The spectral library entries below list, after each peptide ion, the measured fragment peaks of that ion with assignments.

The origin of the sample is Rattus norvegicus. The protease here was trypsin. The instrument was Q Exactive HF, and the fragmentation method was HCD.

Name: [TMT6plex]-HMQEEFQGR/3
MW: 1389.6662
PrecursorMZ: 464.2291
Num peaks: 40
101.071 27 imm(Q)
102.055 17 imm(E)
104.053 48 imm(M)
110.072 30 imm(H)
112.088 9 imm(R-17)
120.081 22 imm(F)
133.061 12
158.093 11 y1-17
170.121 10
175.119 32 y1
184.118 10 b1(2+)
218.357 12
230.170 41 intact tag
232.142 15 y2
248.182 10
258.152 22
299.671 16
313.668 21 b3(2+)
339.234 14 a1
343.172 9 y3-17
360.199 23 y3
361.027 18
367.229 100 b1
376.276 13
378.189 15 b4(2+)
431.090 8
432.730 8
433.232 75
471.317 8
498.271 41 b2
507.269 42 y4
616.849 7
617.349 12
618.306 7 y5-18
626.329 10 b3
636.311 30 y5
747.341 8 y6-18
765.354 34 y6
876.385 16 y7-17
893.411 7 y7
Match probability: 99%